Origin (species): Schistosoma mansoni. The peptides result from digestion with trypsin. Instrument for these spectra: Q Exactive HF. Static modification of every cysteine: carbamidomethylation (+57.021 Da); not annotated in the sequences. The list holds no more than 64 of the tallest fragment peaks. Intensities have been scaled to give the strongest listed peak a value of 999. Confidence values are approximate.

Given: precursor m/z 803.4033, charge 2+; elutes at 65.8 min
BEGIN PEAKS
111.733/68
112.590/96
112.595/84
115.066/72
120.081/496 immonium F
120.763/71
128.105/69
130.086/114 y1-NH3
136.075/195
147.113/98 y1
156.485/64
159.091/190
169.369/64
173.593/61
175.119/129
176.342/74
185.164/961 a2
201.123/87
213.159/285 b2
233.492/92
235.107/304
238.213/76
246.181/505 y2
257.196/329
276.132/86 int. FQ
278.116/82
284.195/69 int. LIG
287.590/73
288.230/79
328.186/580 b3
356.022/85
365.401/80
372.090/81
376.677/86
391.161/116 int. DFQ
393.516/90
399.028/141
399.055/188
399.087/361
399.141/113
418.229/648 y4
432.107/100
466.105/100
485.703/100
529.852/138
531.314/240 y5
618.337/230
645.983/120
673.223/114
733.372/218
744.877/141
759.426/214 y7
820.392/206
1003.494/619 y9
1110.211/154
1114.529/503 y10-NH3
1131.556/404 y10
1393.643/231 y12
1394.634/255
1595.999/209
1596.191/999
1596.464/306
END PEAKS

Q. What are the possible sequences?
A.
1) VLDFQEDDLIGDVK | 0.99

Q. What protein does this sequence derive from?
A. UV excision repair protein RAD23 (Rad23, A9CBJ4), residues 14 to 27.

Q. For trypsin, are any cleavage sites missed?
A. None present.

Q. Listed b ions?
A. b2 and b3.